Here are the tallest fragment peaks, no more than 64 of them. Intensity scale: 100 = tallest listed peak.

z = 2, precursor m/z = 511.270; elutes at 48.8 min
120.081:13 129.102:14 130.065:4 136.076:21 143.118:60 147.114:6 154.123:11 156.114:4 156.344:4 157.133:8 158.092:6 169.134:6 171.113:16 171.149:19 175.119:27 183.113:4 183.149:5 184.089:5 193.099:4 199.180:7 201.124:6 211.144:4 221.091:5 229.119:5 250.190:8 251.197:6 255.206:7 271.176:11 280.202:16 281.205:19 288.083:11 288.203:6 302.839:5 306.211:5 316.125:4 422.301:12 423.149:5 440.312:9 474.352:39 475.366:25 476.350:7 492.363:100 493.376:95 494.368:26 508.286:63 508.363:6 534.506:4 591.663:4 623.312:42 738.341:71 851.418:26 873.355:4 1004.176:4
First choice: GLIDDGYLR (99%)
Mods: none | Chemical formula: C45H72N12O15 | Calculated monoisotopic mass: 1020.5240 Da | Peptide ends: one end was not made by the enzyme
Labelled peaks:
175.119 → y1
288.203 → y2
508.286 → y4
623.312 → y5
738.341 → y6
851.418 → y7
171.113 → b2
158.092 → y1-NH3
271.176 → y2-NH3
143.118 → a2
288.083 → int(DDG)
136.076 → immonium Y

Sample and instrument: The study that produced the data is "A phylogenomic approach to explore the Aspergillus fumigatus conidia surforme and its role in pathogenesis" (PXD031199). Protease: trypsin. MS instrument: Q Exactive HF.